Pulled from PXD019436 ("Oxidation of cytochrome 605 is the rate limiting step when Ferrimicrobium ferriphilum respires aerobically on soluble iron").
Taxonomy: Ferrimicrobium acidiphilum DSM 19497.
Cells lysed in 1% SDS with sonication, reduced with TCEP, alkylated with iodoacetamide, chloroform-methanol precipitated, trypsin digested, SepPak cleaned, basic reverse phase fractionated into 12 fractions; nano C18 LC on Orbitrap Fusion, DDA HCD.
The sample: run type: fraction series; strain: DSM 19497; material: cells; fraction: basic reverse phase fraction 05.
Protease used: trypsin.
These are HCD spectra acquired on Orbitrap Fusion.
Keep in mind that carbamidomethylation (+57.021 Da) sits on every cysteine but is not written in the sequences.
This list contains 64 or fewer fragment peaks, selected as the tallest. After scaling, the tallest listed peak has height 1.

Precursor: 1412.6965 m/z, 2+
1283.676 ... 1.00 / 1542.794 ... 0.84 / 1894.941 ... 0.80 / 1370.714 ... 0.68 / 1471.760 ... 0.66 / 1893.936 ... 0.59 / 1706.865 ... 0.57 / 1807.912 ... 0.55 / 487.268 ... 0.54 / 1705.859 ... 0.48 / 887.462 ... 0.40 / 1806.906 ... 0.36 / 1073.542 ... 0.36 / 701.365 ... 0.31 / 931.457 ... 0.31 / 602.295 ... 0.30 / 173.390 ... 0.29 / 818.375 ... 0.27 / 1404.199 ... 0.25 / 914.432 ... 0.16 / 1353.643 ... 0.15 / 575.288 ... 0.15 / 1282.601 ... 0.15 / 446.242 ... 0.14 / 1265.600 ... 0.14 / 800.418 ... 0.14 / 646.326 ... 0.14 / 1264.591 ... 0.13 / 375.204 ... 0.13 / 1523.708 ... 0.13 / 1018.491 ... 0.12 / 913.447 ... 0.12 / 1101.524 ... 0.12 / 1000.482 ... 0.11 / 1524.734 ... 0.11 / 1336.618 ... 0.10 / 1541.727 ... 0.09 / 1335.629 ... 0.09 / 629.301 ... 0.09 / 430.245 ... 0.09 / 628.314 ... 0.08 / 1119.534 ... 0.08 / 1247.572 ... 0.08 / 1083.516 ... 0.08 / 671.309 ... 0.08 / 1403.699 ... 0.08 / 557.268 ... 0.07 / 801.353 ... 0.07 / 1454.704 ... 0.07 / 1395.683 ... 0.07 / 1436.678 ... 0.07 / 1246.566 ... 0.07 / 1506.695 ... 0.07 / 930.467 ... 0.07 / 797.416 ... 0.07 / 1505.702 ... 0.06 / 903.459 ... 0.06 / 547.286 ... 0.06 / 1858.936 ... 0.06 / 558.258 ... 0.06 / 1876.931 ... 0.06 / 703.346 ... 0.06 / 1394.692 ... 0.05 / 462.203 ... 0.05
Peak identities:
mz,ion
430.245,y3 +PWK
487.268,y4 +G
602.295,y5 +D
701.365,y6 +V
887.462,y8 +SV
1073.542,y9 +W
1283.676,y11 +PI
1370.714,y12 +S
1471.760,y13 +T
1542.794,y14 +A
1705.859,y15 +Y
1806.906,y16 +T
1893.936,y17 +S
375.204,b3 +FLN
446.242,b4 +A
575.288,b5 +Q[+0.9840]
646.326,b6 +A
703.346,b7 +G
818.375,b8 +D
931.457,b9 +L
1018.491,b10 +S
1119.534,b11 +T
1282.601,b12 +Y
1353.643,b13 +A
1454.704,b14 +T
1541.727,b15 +S
1876.931,y17-NH3
557.268,b5-H2O
558.258,b5-NH3
628.314,b6-H2O
629.301,b6-NH3
801.353,b8-NH3
913.447,b9-H2O
914.432,b9-NH3
1000.482,b10-H2O
1101.524,b11-H2O
1264.591,b12-H2O
1335.629,b13-H2O
1336.618,b13-NH3
1436.678,b14-H2O
1523.708,b15-H2O
547.286,a5
903.459,a9
1403.699,precursor-H2O(2+)
1404.199,precursor-NH3(2+)
1265.600,b12-H2O 13C
1706.865,y15 13C
1807.912,y16 13C
1894.941,y17 13C
Match: FLNAQ[+0.9840]AGDLSTYATSPIWSVVDGPWK, 99%
Modifications: deamidation on Q5
Formula: C131H190N30O40
Theoretical neutral mass: 2823.3756 Da
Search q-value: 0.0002
Protein match: Periplasmic oligopeptide-binding protein (oppA, A0A0D8FXN5)
Protein's organism: Ferrimicrobium acidiphilum
Measured neutral mass: 2823.378 Da
Order taken from the database: F1-N3, P16-I17, S19-V20, P24-K26